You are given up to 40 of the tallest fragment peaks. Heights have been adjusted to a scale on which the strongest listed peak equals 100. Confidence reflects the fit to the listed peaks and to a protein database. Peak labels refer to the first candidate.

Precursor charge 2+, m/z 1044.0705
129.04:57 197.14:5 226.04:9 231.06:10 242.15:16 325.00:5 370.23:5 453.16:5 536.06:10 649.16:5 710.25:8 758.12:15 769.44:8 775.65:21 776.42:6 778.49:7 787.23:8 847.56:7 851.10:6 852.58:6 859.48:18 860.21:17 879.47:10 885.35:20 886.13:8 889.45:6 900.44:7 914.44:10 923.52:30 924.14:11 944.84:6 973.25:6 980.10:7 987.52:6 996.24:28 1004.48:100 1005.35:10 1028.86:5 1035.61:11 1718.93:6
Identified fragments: 710.25 y5+; 859.48 y13++; 923.52 y14++; 987.52 y15++; 242.15 b2+; 370.23 b3+; 129.04 y1-H2O+; 914.44 y14-H2O++
Assignment: LKKPQVYEEYVRPYFK
Confidence in the match: 0.90
Intensity explained: 28% | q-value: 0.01 | Protein: Uncharacterized protein, isoform D (Dmel\CG31974, M9PDQ9)

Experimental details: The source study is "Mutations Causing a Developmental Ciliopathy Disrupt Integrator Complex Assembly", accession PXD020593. The study's record names Drosophila melanogaster and Homo sapiens. Nuclear extracts, anti-FLAG agarose immunoprecipitation, S-Trap digestion with trypsin; nanoLC-MS/MS on C18 PepMap column, Orbitrap Fusion, positive mode top-speed DDA with ion-trap CID MS/MS, label free. Experimental condition: strain: S2. The digest was prepared with trypsin. Instrument for these spectra: Orbitrap Fusion. Low-resolution MS/MS; allow 0.5 m/z on fragment masses.